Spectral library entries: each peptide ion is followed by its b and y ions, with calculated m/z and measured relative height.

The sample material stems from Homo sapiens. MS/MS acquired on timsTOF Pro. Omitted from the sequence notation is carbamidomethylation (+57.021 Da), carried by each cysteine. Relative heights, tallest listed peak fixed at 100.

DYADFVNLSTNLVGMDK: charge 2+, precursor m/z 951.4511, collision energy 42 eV
(350.135,50.6) "b_3"; (450.202,60.3) "y_4"; (465.162,50.0) "b_4"; (549.270,57.8) "y_5"; (612.230,31.9) "b_5"; (662.354,26.5) "y_6";
(711.298,93.4) "b_6"; (776.397,37.4) "y_7"; (877.445,36.7) "y_8"; (938.425,51.8) "b_8"; (964.477,100.0) "y_9"; (1025.457,24.1) "b_9";
(1077.561,73.5) "y_10"; (1191.604,78.9) "y_11"; (1290.672,34.3) "y_12"; (1437.741,5.4) "y_13"; (1452.701,39.8) "b_13"; (1640.762,42.2) "b_15"

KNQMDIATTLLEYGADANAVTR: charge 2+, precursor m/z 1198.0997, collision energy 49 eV
(446.272,78.0) "y_4"; (560.315,43.2) "y_5"; (730.355,46.6) "b_6"; (746.379,55.1) "y_7"; (801.392,59.3) "b_7"; (817.416,72.0) "y_8";
(874.438,78.8) "y_9"; (1037.501,100.0) "y_10"; (1166.544,50.0) "y_11"; (1279.628,55.9) "y_12"; (1594.807,56.8) "y_15"

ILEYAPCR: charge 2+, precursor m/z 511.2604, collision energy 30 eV
(432.202,100.0) "y_3"; (503.239,44.4) "y_4"; (590.318,37.8) "b_5"; (666.303,49.0) "y_5"; (687.371,31.1) "b_6"; (795.345,26.6) "y_6";
(908.429,35.3) "y_7"

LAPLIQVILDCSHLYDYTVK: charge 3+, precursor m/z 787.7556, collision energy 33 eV
(395.265,100.0) "b_4"; (510.292,39.5) "y_4"; (636.408,83.2) "b_6"; (788.383,60.5) "y_6"; (813.895,53.8) "y_13++"; (863.429,37.0) "y_14++";
(901.467,44.5) "y_7"; (927.459,68.9) "y_15++"; (984.001,69.7) "y_16++"; (1008.019,84.0) "b_17++"; (1038.526,51.3) "y_8"; (1040.543,55.5) "y_17++";
(1089.069,88.2) "y_18++"

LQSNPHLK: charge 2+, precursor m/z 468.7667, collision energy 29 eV
(242.150,90.1) "b_2"; (397.256,71.1) "y_3"; (494.309,79.3) "y_4"; (540.278,70.3) "b_5"; (608.352,35.5) "y_5"; (695.383,100.0) "y_6";
(790.421,98.3) "b_7"; (823.442,71.9) "y_7"

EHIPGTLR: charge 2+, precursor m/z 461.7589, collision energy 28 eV
(267.109,34.7) "b_2"; (380.193,59.7) "b_3"; (389.251,33.0) "y_3"; (446.272,41.4) "y_4"; (543.325,100.0) "y_5"; (656.409,55.8) "y_6";
(793.468,25.6) "y_7"

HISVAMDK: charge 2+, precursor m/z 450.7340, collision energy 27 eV
(262.140,71.6) "y_2"; (338.182,73.2) "b_3"; (393.180,55.9) "y_3"; (437.251,80.3) "b_4"; (464.217,79.5) "y_4"; (508.288,74.0) "b_5";
(563.286,70.1) "y_5"; (639.328,22.8) "b_6"; (650.318,76.4) "y_6"; (754.355,54.3) "b_7"; (763.402,100.0) "y_7"

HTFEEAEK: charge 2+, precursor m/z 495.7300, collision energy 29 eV
(605.278,44.0) "y_5"; (644.267,46.8) "b_5"; (715.305,100.0) "b_6"; (752.346,59.6) "y_6"; (844.347,80.7) "b_7"; (853.394,26.6) "y_7"